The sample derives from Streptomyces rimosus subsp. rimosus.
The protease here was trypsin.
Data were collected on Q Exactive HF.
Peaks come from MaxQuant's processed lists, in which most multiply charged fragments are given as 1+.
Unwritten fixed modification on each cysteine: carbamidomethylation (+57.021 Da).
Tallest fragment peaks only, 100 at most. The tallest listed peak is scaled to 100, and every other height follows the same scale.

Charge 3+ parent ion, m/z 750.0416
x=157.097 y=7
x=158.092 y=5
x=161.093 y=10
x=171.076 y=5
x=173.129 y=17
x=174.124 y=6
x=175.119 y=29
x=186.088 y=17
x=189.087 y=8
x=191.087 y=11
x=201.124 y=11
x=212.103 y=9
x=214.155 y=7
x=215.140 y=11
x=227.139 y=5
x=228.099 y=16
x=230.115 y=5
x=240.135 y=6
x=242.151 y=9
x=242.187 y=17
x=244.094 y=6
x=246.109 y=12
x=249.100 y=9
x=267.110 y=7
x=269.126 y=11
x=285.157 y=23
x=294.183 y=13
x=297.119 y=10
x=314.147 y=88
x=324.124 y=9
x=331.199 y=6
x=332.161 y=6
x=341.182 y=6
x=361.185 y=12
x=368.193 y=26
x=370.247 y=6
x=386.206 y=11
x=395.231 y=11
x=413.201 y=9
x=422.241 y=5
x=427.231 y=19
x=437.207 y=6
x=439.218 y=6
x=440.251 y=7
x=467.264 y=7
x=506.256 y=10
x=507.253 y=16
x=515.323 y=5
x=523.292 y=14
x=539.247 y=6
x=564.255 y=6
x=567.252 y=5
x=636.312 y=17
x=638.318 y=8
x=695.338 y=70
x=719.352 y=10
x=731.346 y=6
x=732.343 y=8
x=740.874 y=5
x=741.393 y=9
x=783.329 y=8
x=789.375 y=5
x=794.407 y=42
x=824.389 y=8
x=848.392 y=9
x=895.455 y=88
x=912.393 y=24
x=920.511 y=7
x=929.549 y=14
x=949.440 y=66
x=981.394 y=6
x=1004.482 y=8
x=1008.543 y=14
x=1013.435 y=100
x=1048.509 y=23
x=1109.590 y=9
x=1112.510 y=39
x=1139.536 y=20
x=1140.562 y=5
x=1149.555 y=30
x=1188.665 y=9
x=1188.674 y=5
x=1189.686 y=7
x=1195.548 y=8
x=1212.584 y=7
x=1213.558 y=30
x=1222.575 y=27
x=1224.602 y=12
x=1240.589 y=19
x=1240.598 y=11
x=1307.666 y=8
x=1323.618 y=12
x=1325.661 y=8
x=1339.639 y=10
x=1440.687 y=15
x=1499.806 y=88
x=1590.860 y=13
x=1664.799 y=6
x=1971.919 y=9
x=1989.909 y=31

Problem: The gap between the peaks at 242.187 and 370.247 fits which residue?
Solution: Measured gap 128.060 versus residue mass 128.059: a match to glutamine (Q).

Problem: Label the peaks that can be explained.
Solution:
b2	242.187
y2	294.183
b3	370.247
y3	395.231
b4-H2O	467.264
y4	523.292
y5	638.318
y6	695.338
b13-NH3++	719.352
y14++	789.375
y7	794.407
y15-NH3++	824.389
y8	895.455
y9	1008.543
y10	1109.590
b10	1139.536
a11	1212.584
b11-H2O	1222.575
b11	1240.589
y12	1339.639
y13	1440.687
y15	1664.799
y18-NH3	1989.909

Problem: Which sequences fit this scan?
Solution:
* LKQDVSHTDDTITVGDQTFK, probability 99%

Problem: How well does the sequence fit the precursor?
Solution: m/z calculated: 750.0412. Resulting error: +0.5 ppm.

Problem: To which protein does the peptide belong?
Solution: Glyceraldehyde-3-phosphate dehydrogenase 2 (gap2, A0ABY3Z951), residues 55 to 74.

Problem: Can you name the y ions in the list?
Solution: y2, y3, y4, y5, y6, y7, y8, y9, y10, y12, y13, y14 and y15.